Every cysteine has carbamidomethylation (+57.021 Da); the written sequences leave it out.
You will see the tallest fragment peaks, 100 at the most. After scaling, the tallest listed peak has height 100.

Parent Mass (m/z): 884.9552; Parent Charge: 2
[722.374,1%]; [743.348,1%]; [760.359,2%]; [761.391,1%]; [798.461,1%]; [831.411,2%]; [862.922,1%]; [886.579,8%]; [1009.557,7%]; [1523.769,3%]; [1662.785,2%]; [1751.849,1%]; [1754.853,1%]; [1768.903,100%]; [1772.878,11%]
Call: ASGTNDK[+86.0368]PGGPHYILR (prob. 30%)
Precursor neutral mass: 1767.896 Da
Peak assignments: 798.461 y6 | 1009.557 y9 | 760.359 b7 | 1768.903 prec

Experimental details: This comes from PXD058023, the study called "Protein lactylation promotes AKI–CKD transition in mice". The biological material was derived from Mus musculus. Sample details: material: kidney. Proteolytic enzyme: trypsin. The measurements were made on timsTOF Pro. Where isotope peaks gave a fragment's charge, it was converted to its singly charged m/z.